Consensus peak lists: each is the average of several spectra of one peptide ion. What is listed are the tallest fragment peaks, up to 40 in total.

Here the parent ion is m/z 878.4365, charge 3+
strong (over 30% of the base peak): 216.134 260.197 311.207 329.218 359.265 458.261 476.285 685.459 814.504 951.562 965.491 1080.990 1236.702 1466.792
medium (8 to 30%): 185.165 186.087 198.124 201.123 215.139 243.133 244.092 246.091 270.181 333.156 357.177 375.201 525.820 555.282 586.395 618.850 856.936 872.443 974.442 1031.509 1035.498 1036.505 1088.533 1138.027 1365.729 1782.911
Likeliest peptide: SKLENMFAN(+0.98)MTEGEVHEVNIVLK
Certainty: 55%
Other contenders: SKLEN(+0.98)MFANMTEGEVHEVNIVLK (confidence 45%)
Localization is not certain.
Protein match: Translation initiation factor IF-2 (infB, P0A705)
Location: 672-694
Species: Escherichia coli
Fragment ions (first sequence): 198.124 b2-H2O, 215.139 internal LE-CO, 216.134 b2, 243.133 internal LE, 244.092 internal EN, 246.091 internal NM, 260.197 y2, 311.207 b3-H2O, 329.218 b3, 357.177 internal LEN, 359.265 y3, 458.261 b4, 476.285 y8++, 525.820 y9++, 555.282 b5-NH3, 586.395 y5, 618.850 y11++, 685.459 y6, 814.504 y7, 856.936 y15++, 872.443 precursor-H2O+++, 951.562 y8, 1031.509 y18++, 1088.533 y19++, 1138.027 b20++, 1236.702 y11, 1365.729 y12, 1466.792 y13

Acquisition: Source organism: Escherichia coli. Tandem mass spectra were obtained by HCD.